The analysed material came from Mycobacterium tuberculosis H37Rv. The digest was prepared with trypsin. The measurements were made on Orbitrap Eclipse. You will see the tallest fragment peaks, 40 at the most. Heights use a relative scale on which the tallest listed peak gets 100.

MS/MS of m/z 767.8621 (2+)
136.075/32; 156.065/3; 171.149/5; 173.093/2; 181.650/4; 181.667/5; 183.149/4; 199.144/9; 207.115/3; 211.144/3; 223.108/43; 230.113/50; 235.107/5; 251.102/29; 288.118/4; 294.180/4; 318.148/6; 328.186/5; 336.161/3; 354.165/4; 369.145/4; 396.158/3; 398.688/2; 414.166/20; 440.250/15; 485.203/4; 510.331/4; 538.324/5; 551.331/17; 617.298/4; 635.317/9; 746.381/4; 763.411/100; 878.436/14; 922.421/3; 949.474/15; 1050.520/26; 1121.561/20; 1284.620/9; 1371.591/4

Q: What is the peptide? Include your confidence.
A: SYYATADPDTFRK
Certainty: 99%

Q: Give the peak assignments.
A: imm. Y = 136.08; internal AT = 173.09; a2 = 223.11; internal YA = 235.11; b2 = 251.10; internal TAD = 288.12; b3-H2O = 396.16; b3 = 414.17; b4 = 485.20; y4 = 551.33; y6-NH3 = 746.38; y6 = 763.41; y7 = 878.44; y8 = 949.47; y9 = 1050.52; y10 = 1121.56; y11 = 1284.62; b12-NH3 = 1371.59

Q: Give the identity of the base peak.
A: m/z 763.411 is due to y6, that is, the last 6 residues (PDTFRK), charge 1+.

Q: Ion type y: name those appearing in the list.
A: y4, y6, y7, y8, y9, y10 and y11.

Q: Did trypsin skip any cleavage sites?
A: Missed cleavages: 1; C-terminal to R12.

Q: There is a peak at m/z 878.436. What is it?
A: At m/z 878.436: y7, corresponding to the last 7 residues (DPDTFRK), charge 1+.